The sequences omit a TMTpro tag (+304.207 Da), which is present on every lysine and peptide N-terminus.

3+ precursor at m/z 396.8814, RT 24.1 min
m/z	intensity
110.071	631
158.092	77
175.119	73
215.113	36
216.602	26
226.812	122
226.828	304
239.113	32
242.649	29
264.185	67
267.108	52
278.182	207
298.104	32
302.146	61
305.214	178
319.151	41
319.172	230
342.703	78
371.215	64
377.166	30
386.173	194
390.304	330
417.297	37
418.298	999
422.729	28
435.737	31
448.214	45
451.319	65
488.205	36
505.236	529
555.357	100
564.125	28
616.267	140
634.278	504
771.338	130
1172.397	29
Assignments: 418.298 -> b(1), 110.071 -> imm. H, 505.236 -> y(5), 634.278 -> y(6), 390.304 -> a(1), 319.172 -> y(3), 278.182 -> b(2)++, 386.173 -> y(7)++, 305.214 -> intact tag, 616.267 -> y(6)-H2O, 771.338 -> y(7), 555.357 -> b(2), 342.703 -> b(3)++, 158.092 -> y(1)-NH3, 175.119 -> y(1), 371.215 -> b(4)++, 302.146 -> y(3)-NH3, 267.108 -> int. HE, 448.214 -> y(4), 488.205 -> y(5)-NH3, 215.113 -> y(2)-NH3, 239.113 -> int. HE-CO, 435.737 -> b(5)++, 377.166 -> y(7)-H2O++
Leading candidate: IHEGESGR
P(correct): 99%
Other candidates: none
Mods: only the fixed ones; Formula: C43[13C]7H82N14[15N]2O17; Precursor error: +0.4 ppm; Intensity explained: 86%; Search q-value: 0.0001; Observed mass: 1187.622 Da; Order not shown by the fragments: S6-G7

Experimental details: Digestion was done with trypsin. The peptides were measured on Orbitrap Fusion Lumos.